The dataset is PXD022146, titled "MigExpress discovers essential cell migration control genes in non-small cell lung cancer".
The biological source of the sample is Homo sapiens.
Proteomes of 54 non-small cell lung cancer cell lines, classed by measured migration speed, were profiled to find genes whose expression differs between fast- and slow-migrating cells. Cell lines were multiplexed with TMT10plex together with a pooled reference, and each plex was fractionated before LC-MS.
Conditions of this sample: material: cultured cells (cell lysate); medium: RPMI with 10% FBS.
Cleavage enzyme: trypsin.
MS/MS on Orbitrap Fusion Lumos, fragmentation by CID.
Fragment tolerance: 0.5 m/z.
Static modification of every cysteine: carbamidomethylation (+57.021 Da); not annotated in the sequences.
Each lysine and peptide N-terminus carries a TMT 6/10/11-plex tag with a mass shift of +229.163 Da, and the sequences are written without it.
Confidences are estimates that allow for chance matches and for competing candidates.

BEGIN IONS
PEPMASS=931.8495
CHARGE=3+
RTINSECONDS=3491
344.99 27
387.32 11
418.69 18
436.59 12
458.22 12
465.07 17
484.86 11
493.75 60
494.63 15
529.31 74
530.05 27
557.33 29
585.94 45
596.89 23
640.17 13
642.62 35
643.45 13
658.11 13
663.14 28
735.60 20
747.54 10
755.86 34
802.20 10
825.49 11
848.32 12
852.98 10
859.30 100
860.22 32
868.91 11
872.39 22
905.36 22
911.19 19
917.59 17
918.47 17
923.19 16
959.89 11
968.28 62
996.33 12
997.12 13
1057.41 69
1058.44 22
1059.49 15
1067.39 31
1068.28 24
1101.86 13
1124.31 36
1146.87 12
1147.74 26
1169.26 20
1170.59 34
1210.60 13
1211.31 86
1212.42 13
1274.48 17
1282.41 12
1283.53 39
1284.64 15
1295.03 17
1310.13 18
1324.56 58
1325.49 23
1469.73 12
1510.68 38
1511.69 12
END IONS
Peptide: DLVTTLGGALLWLSGHAGTQAQGAAR, 0.99
Modified residues: only the fixed ones
Explained intensity: 71%
Cleavages seen: 19 of 25
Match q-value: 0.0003
Source protein: Thymidine phosphorylase (TYMP, P19971)
Protein positions: 304-329
Protein's organism: Homo sapiens
Neutral mass: 2792.527 Da
Peak annotations: {"b1": 344.99, "b2": 458.22, "b8 2+": 493.75, "a3": 529.31, "b3": 557.33, "b10 2+": 585.94, "b4-H2O": 640.17, "b4": 658.11, "y14 2+": 663.14, "y15 2+": 755.86, "y8": 802.20, "y9": 859.30, "y9 isotope": 860.22, "y17 2+": 868.91, "b6": 872.39, "b17 2+": 968.28, "b18 2+": 996.33, "b9": 1057.41, "b9 isotope": 1058.44, "y11": 1067.39, "y11 isotope": 1068.28, "y12": 1124.31, "b21 2+": 1146.87, "b10": 1170.59, "b22 2+": 1210.60, "y13": 1211.31, "y13 isotope": 1212.42, "b24 2+": 1274.48, "b11": 1283.53, "b11 isotope": 1284.64, "b25 2+": 1310.13, "y14": 1324.56, "y14 isotope": 1325.49, "b12": 1469.73, "y15": 1510.68, "y15 isotope": 1511.69}